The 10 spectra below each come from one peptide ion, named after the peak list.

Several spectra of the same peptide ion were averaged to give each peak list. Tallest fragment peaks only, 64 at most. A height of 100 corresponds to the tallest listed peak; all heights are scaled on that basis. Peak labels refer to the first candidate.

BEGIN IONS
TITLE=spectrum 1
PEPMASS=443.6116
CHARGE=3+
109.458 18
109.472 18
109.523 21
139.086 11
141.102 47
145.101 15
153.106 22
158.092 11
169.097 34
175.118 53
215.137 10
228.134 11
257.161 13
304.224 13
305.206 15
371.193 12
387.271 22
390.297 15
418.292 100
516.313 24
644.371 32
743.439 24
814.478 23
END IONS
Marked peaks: internal-PA-CO 141.102 | y1-NH3 158.092 | internal-PA 169.097 | y1 175.118 | internal-VQ 228.134 | y2-NH3 257.161 | internal-QEL 371.193 | y3 387.271 | a1 390.297 | b1 418.292 | y4 516.313 | y5 644.371 | y6 743.439 | y7 814.478
Peptide call: [iTRAQ8plex]-IPAVQELVR
Assignment confidence: 0.99
Next best: -
Chemical formula: C53[13C]7H105N16[15N]O16 | Share of listed intensity explained: 75% | Backbone bonds with an ion: 7 of 8 | Order taken from the database: L7-V8

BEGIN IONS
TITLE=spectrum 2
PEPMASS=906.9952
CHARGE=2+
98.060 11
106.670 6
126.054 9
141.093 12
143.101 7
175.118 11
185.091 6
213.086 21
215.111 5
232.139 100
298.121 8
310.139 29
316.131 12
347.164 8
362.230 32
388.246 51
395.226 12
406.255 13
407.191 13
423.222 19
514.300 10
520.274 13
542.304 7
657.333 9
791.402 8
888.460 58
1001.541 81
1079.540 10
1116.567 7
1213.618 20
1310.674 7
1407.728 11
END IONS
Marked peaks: y1 175.118 | internal-PS 185.091 | internal-PD 213.086 | y2-NH3 215.111 | y2 232.139 | internal-PSM-H2O 298.121 | internal-PPD 310.139 | internal-PSM 316.131 | y3 347.164 | b1 406.255 | internal-PPPD 407.191 | internal-PPDL 423.222 | internal-PPPDL 520.274 | internal-PSMLL 542.304 | internal-PSMLLD 657.333 | y7 791.402 | y8 888.460 | y9 1001.541 | y10 1116.567 | y11 1213.618 | y12 1310.674 | y13 1407.728
Peptide call: [iTRAQ8plex]-TPPPDLPSMLLDGR
Assignment confidence: 0.99
Next best: -
Chemical formula: C73[13C]7H133N20[15N]O24S | Share of listed intensity explained: 75% | Backbone bonds with an ion: 10 of 13 | Order taken from the database: S8-L11

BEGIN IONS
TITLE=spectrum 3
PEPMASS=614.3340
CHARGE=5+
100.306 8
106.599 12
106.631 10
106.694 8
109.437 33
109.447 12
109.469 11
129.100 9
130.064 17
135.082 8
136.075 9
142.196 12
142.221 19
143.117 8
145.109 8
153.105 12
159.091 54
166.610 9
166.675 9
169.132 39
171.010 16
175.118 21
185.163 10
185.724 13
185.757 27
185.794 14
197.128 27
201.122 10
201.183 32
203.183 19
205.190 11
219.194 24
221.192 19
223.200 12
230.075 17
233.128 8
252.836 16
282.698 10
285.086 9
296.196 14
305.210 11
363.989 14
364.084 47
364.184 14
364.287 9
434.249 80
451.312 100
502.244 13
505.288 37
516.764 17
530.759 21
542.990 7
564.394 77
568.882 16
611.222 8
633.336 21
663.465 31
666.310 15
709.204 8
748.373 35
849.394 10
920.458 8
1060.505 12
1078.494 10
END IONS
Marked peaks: imm(W) 159.091 | y2^2+ 282.698 | internal-PVV 296.196 | intact tag 305.210 | b1 434.249 | y1 451.312 | b2 505.288 | y2 564.394 | b3 633.336 | y3 663.465 | b4 748.373 | b5 849.394 | b6 920.458 | b8-H2O 1060.505 | b8 1078.494
Peptide call: [iTRAQ8plex]-EAQDTATGIPVVNDSTWDSLVLK[iTRAQ8plex]
Assignment confidence: 0.90
Next best: -
Chemical formula: C121[13C]14H219N33[15N]2O45 | Share of listed intensity explained: 41% | Backbone bonds with an ion: 10 of 22 | Order taken from the database: T7-G8, I9-L20

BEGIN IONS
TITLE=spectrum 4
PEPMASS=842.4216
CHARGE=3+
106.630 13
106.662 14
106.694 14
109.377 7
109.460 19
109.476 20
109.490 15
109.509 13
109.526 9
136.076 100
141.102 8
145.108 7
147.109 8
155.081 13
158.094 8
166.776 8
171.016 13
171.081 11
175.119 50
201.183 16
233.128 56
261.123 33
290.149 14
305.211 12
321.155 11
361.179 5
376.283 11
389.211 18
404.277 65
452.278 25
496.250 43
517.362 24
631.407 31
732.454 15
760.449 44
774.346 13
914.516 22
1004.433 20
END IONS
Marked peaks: imm(Y) 136.076 | internal-PG 155.081 | y1-NH3 158.094 | y1 175.119 | internal-PY-CO 233.128 | internal-PY 261.123 | intact tag 305.211 | y2-NH3 321.155 | a1 376.283 | b1 404.277 | y4 496.250 | b2 517.362 | b3 631.407 | a4 732.454 | b4 760.449 | y6 774.346 | b6 914.516 | y8 1004.433
Peptide call: [iTRAQ8plex]-VLNEPGYAPYITEYDASYR
Assignment confidence: 0.99
Next best: -
Chemical formula: C109[13C]7H169N26[15N]O36 | Share of listed intensity explained: 69% | Backbone bonds with an ion: 9 of 18 | Order taken from the database: P5-G6, Y7-I11, T12-E13, Y14-D15, A16-Y18

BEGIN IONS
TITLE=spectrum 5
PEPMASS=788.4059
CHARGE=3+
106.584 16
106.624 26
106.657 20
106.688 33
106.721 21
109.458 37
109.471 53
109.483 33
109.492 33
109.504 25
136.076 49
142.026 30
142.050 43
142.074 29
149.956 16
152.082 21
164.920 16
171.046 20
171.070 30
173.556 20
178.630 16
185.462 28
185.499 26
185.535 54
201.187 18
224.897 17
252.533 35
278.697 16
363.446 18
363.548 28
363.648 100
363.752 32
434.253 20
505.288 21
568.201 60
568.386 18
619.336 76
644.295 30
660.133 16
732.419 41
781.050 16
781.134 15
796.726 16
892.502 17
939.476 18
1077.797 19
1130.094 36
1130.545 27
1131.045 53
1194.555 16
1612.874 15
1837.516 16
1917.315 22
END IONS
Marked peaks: imm(Y) 136.076 | b1 434.253 | b2 505.288 | b3 619.336 | b4 732.419 | y9 939.476
Peptide call: [iTRAQ8plex]-EANLYSEIAEGISSYGVTR
Assignment confidence: 0.90
Next best: -
Chemical formula: C96[13C]7H163N26[15N]O36 | Share of listed intensity explained: 15% | Backbone bonds with an ion: 5 of 18 | Order taken from the database: Y5-E10, G11-R19

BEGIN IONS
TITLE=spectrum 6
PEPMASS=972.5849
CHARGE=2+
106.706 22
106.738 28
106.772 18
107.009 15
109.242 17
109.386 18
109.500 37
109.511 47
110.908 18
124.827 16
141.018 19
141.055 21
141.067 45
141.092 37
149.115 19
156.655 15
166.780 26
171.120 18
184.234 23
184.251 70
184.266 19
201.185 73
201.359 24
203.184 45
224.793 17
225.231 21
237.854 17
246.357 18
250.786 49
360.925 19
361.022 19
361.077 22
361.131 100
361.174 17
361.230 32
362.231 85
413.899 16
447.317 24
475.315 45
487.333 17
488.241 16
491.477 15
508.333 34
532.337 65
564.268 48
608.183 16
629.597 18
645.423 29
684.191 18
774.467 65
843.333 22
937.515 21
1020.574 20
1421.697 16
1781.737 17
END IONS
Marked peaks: b1 362.231 | a2 447.317 | b2 475.315 | y2 508.333 | b3 532.337 | b4 645.423 | b5 774.467 | b6 937.515 | b7-H2O 1020.574
Peptide call: [iTRAQ8plex]-GLGLEYTVISVGK[iTRAQ8plex]
Assignment confidence: 0.99
Next best: -
Chemical formula: C75[13C]14H150N20[15N]2O25 | Share of listed intensity explained: 24% | Backbone bonds with an ion: 7 of 12 | Order taken from the database: T7-V11, G12-K13

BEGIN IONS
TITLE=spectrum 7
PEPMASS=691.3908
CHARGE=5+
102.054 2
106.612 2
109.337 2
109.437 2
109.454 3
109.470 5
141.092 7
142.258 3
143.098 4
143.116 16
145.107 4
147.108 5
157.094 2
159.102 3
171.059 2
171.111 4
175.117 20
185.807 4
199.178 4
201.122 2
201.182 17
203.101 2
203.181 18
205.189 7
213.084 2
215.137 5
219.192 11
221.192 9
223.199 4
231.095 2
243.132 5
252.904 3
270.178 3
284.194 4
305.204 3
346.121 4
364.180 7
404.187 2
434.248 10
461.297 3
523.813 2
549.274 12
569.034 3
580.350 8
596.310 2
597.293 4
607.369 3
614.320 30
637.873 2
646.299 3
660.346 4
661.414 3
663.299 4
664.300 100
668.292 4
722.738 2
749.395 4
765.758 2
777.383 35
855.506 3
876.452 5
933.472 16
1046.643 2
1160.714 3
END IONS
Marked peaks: imm(E) 102.054 | internal-GI-CO 143.116 | internal-VG 157.094 | internal-GI 171.111 | y1 175.117 | internal-ET-CO 203.101 | internal-ET-H2O 213.084 | internal-LE-CO 215.137 | internal-ET 231.095 | internal-LE 243.132 | internal-IVG 270.178 | internal-GIL 284.194 | intact tag 305.204 | internal-TED 346.121 | y3 404.187 | b1 434.248 | y6^2+ 523.813 | b2 549.274 | y7^2+ 580.350 | y5-H2O 596.310 | y5-NH3 597.293 | y10^3+ 607.369 | y5 614.320 | y8^2+ 637.873 | b3-H2O 646.299 | internal-DIK[iTRAQ8plex] 661.414 | b3 664.300 | a4 749.395 | b4 777.383 | b5 876.452 | b6 933.472
Peptide call: [iTRAQ8plex]-EDDIVGILETEDIK[iTRAQ8plex]DLK[iTRAQ8plex]PLNDR
Assignment confidence: 0.99
Next best: -
Chemical formula: C130[13C]21H254N37[15N]3O50 | Share of listed intensity explained: 67% | Backbone bonds with an ion: 13 of 21 | Order taken from the database: I7-D12, I13-K14, P18-L19, N20-D21

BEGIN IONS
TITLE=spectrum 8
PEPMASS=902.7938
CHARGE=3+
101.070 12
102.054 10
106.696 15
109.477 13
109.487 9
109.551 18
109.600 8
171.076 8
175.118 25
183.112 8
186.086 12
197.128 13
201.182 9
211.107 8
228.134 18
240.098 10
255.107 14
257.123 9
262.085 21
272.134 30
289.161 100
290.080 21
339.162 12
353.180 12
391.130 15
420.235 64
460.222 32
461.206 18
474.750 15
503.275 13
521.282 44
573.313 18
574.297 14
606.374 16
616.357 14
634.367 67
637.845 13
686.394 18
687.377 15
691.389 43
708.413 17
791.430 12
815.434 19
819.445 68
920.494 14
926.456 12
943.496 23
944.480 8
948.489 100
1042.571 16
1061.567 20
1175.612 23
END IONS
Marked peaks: imm(Q) 101.070 | imm(E) 102.054 | y1 175.118 | internal-GQ 186.086 | internal-IN 228.134 | internal-QQ 257.123 | internal-TC[Carbamidomethyl] 262.085 | y2-NH3 272.134 | y2 289.161 | internal-C[Carbamidomethyl]E 290.080 | internal-TC[Carbamidomethyl]E 391.130 | b1 420.235 | y4 461.206 | b2-H2O 503.275 | b2 521.282 | y5 574.297 | a3 606.374 | b3-H2O 616.357 | b3 634.367 | y6 687.377 | b4 691.389 | y7 815.434 | b5 819.445 | a6 920.494 | y8-NH3 926.456 | y8 943.496 | y16^2+ 944.480 | b6 948.489 | y9 1042.571 | b7 1061.567 | b8 1175.612
Peptide call: [iTRAQ8plex]-DTLGQEINVTC[Carbamidomethyl]EVQQLLGN[Deamidated]NR
Assignment confidence: 0.90
Next best: [iTRAQ8plex]-DTLGQEINVTC[Carbamidomethyl]EVQQ[Deamidated]LLGNNR, probability 0.10
Same sequence; the site is what is uncertain.
Chemical formula: C105[13C]7H188N33[15N]O41S | Share of listed intensity explained: 76% | Backbone bonds with an ion: 16 of 20 | Order taken from the database: V9-E12, G18-N19

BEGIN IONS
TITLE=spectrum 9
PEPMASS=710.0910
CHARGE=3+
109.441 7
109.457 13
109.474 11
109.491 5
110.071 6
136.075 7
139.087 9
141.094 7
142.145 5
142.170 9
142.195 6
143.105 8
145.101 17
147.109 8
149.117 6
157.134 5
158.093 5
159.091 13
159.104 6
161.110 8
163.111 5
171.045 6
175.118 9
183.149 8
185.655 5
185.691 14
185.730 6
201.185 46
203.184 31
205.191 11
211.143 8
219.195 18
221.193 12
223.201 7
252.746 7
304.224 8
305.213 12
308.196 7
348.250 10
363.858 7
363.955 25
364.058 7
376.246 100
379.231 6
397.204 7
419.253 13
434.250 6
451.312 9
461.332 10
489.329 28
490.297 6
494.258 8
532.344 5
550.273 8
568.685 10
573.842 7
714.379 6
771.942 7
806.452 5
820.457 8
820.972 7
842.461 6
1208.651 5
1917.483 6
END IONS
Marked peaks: intact tag 305.213 | internal-LPP 308.196 | a1 348.250 | b1 376.246 | internal-PPLA 379.231 | internal-PLAD 397.204 | y1 451.312 | a2 461.332 | b2 489.329 | internal-PPLAD 494.258 | y7^2+ 573.842 | y11^2+ 771.942 | y4 806.452 | y12^2+ 820.457 | y12^2+ isotope 820.972
Peptide call: [iTRAQ8plex]-ALPPLADLARPEEK[iTRAQ8plex]
Assignment confidence: 0.90
Next best: -
Chemical formula: C82[13C]14H162N24[15N]2O27 | Share of listed intensity explained: 33% | Backbone bonds with an ion: 6 of 13 | Order taken from the database: P4-D7, L8-R10, P11-E13

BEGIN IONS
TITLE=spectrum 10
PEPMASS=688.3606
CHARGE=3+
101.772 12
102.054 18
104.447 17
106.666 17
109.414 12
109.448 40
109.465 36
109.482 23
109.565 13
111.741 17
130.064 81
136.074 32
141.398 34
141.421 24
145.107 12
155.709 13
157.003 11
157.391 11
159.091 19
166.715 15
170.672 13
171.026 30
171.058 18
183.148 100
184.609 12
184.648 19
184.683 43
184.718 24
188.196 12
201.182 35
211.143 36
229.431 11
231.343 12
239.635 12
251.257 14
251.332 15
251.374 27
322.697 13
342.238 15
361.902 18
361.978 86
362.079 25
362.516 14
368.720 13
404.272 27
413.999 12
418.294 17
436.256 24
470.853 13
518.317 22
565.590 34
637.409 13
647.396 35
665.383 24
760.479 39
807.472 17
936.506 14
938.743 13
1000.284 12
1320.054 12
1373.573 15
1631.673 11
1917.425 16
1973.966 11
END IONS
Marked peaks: imm(E) 102.054 | y3 342.238 | b1 404.272 | b3 518.317 | b4-H2O 647.396 | b4 665.383 | b6 807.472 | b7 936.506
Peptide call: [iTRAQ8plex]-VGGFAAEEAMEDPIPIL
Assignment confidence: 0.90
Next best: -
Chemical formula: C86[13C]7H147N20[15N]O29S | Share of listed intensity explained: 12% | Backbone bonds with an ion: 6 of 16 | Order taken from the database: E8-I14, P15-L17

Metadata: In terms of species, the sample is from Arabidopsis thaliana. Fragmentation mode: HCD.